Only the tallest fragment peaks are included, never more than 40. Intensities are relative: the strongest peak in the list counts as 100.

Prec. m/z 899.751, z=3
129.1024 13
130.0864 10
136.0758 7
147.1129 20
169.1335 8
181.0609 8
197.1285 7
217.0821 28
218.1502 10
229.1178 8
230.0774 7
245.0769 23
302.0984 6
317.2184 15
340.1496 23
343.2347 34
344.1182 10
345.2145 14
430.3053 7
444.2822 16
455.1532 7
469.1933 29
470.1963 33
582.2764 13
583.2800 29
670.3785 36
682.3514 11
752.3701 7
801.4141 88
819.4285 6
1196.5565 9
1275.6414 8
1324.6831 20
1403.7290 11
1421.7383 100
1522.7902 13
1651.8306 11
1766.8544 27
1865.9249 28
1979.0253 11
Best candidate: DEGGGGDMLVDETPPQASRDPETPVK
Assignment confidence: confident, 99%
Also possible: none found
Mods: none
Chemical formula: C111H177N31O45S
Explained intensity: 56%
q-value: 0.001
Measured neutral mass: 2696.231 Da
Peak annotations: 129.1024 is y1-18, 130.0864 is y1-17, 147.1129 is y1, 169.1335 is int(PV-28), 197.1285 is int(PV), 217.0821 is a2, 230.0774 is int(GGD), 245.0769 is b2, 302.0984 is b3, 343.2347 is y3, 444.2822 is y4, 455.1532 is b6-18, 670.3785 is y6, 1324.6831 is y12, 1403.7290 is y13-18, 1421.7383 is y13, 1522.7902 is y14, 1651.8306 is y15, 1766.8544 is y16, 1865.9249 is y17, 1979.0253 is y18

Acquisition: The study's record names Spodoptera frugiperda and Trichoplusia ni. Conditions of this sample: strain: Sf21; material: cells; extract: tryptic peptides, high pH reversed-phase prefractionated; method: MaxQuant Andromeda peak list, HCD FTMS. Peptides were generated by digestion with trypsin. The software merged each recognised isotope cluster into one peak at charge 1.